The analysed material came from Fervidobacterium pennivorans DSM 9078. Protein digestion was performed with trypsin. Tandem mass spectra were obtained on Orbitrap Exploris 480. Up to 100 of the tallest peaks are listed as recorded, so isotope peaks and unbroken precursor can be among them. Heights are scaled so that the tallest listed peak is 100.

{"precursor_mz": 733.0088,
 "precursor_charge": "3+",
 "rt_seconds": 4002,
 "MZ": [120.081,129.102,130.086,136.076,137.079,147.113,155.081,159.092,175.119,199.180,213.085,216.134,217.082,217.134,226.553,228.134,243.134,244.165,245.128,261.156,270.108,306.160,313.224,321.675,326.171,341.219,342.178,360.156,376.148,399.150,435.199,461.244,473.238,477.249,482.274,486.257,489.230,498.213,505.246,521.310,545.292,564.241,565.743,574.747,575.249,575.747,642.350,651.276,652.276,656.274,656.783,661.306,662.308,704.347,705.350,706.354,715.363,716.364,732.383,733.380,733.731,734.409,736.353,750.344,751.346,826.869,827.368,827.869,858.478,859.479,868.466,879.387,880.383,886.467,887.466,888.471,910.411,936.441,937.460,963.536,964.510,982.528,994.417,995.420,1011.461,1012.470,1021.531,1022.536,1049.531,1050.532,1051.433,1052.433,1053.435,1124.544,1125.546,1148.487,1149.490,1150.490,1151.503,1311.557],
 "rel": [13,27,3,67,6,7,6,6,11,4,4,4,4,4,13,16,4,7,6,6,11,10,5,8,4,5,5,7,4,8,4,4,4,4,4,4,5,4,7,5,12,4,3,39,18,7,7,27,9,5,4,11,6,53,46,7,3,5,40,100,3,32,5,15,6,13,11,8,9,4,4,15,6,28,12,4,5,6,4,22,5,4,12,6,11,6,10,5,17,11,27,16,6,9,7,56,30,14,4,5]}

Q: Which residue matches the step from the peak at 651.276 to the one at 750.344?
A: A difference of 99.068 is observed; it matches valine (V), residue mass 99.068.

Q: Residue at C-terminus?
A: The residue is arginine (R).

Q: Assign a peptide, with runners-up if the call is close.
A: SKSELPPFYPGDEVSEEMR (99%)

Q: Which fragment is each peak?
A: {"136.076": "imm. Y", "1148.487": "y10", "574.747": "y10++", "1149.490": "y10 13C", "886.467": "b8", "1051.433": "y9", "651.276": "y5", "575.249": "y10++ 13C", "1049.531": "b9", "1052.433": "y9 13C", "750.344": "y6", "879.387": "y7", "1150.490": "y10 13C2", "826.869": "y14++", "120.081": "imm. F", "887.466": "b8 13C", "545.292": "b5", "994.417": "y8", "1050.532": "b9 13C", "175.119": "y1", "270.108": "internal-PGD", "827.368": "y14++ 13C", "306.160": "y2", "1021.531": "a9", "652.276": "y5 13C", "399.150": "internal-PGDE", "321.675": "b6++", "827.869": "y14++ 13C2", "575.747": "y10++ 13C2", "505.246": "internal-PPFY", "642.350": "b6", "751.346": "y6 13C", "880.383": "y7 13C", "155.081": "internal-PG", "245.128": "internal-PF", "995.420": "y8 13C", "1053.435": "y9 13C2", "137.079": "imm. Y 13C", "656.274": "y11++", "1022.536": "a9 13C", "1311.557": "y11", "888.471": "b8 13C2", "564.241": "y4", "435.199": "y3", "216.134": "b2", "217.134": "internal-PF-CO", "217.082": "internal-SE", "243.134": "internal-EL", "868.466": "b8-H2O", "1151.503": "y10 13C3", "565.743": "y10-H2O++"}